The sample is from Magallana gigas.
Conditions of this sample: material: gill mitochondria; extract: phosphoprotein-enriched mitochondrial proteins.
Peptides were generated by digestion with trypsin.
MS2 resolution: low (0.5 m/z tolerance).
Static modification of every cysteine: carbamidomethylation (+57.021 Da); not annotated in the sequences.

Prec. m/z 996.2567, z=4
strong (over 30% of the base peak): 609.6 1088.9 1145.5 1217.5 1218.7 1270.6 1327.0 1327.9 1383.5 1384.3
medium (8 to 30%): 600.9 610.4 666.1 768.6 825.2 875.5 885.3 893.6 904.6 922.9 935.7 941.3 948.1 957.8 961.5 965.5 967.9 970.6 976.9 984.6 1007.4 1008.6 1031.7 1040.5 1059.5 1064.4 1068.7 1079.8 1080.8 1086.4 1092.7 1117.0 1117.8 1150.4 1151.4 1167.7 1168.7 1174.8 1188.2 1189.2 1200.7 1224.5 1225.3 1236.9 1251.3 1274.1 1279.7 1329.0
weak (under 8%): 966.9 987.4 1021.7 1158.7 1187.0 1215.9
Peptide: LLSALHNIDPQSFVITYTDTHGDLLPINNNENFQK
Certainty: probable, 90%
Modified residues: none | Chemical formula: C178H273N47O57 | Matched intensity: 37% | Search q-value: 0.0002 | Measured neutral mass: 3980.998 Da | Order taken from the database: L1-V14, T16-D23, P26-I27, N29-K35
Matched peaks:
609.6	y10²⁺
666.1	y11²⁺
768.6	b14²⁺
825.2	b15²⁺
875.5	b16²⁺ or y7-H2O
893.6	y7
1007.4	y8
1158.7	y20-H2O²⁺
1167.7	y20²⁺
1217.5	y10
1224.5	y21²⁺
1270.6	b23²⁺
1327.0	b24²⁺
1383.5	b25²⁺